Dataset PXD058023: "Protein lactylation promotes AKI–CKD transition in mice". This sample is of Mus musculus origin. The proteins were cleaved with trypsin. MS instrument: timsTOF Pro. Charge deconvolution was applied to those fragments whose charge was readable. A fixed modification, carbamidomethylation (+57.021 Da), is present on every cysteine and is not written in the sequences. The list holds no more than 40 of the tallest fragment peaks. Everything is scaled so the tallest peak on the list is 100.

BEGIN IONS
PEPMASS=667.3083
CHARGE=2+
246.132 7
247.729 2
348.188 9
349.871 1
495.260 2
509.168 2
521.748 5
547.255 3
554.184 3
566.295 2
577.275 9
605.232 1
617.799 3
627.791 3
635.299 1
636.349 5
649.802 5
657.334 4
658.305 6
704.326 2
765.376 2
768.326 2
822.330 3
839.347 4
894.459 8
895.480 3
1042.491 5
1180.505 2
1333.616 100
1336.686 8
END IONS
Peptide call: YEM(ox)NK(hib)AFSNK, probability 90%
Modifications: oxidation on M3 and hydroxyisobutyrylation on K5; Formula: C58H88N14O20S; Monoisotopic mass: 1332.6020 Da; Precursor mass error: +0.0 ppm; Backbone bonds with an ion: 5 of 9; Protein match: Complement C3 (C3, P01027); Organism: Mus musculus; Order not fixed by the main ion series: Y1-M3, S8-K10
What each peak is: 348.188: y3 | 495.260: y4 | 554.184: b4 | 566.295: y5 | 658.305: precursor-H2O²⁺ | 704.326: b5-CH4SO | 768.326: b5 | 822.330: b6-NH3 | 839.347: b6 | 894.459: y7 | 1333.616: precursor